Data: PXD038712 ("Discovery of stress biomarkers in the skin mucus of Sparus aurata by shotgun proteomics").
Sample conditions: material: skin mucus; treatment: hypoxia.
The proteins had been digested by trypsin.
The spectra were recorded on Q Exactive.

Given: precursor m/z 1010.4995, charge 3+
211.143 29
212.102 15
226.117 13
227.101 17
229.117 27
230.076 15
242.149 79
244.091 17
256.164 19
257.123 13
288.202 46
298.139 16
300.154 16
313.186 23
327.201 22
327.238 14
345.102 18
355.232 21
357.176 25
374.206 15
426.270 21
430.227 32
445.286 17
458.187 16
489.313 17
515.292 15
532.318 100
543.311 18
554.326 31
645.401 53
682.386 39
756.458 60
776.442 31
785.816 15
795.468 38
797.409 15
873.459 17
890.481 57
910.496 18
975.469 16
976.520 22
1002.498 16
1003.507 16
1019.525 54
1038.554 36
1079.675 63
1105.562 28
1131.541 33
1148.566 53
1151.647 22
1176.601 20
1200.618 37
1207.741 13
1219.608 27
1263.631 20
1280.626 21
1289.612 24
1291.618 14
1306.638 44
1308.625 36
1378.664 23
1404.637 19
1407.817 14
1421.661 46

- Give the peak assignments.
  288.20 = y2 +LR, 445.29 = y3 +R[+0.9840], 532.32 = y4 +S, 645.40 = y5 +L, 776.44 = y6 +M, 890.48 = y7 +N, 1019.53 = y8 +E, 1148.57 = y9 +E, 1219.61 = y10 +A, 1306.64 = y11 +S, 1421.66 = y12 +D, 242.15 = b3 +VAA, 355.23 = b4 +L, 426.27 = b5 +A, 554.33 = b6 +Q, 682.39 = b7 +Q, 795.47 = b8 +L, 910.50 = b9 +D, 1038.55 = b10 +Q, 515.29 = y4-NH3, 873.46 = y7-NH3, 1002.50 = y8-NH3, 1131.54 = y9-NH3, 1289.61 = y11-NH3, 1404.64 = y12-NH3, 327.24 = a4, 229.12 = int LD, 230.08 = int DN, 244.09 = int DQ, 256.16 = int AAL, 257.12 = int QQ, 313.19 = int LAQ, 327.20 = int AALA, 345.10 = int DND, 357.18 = int QLD, 458.19 = int LDND, 1003.51 = y8-NH3 isotope

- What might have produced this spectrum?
  VAALAQQLDQLDNDLDSAEENMLSR[+0.9840]LR (fairly high)

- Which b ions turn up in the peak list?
  b3, b4, b5, b6, b7, b8, b9 and b10.

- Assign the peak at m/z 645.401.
  The identity of the m/z 645.401 peak is y5: the last 5 residues (LSRLR), charge 1+.

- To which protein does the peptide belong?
  Envoplakin a (evpla, A0A671YGU6), residues 503 to 529.

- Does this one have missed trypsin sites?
  Zero missed sites.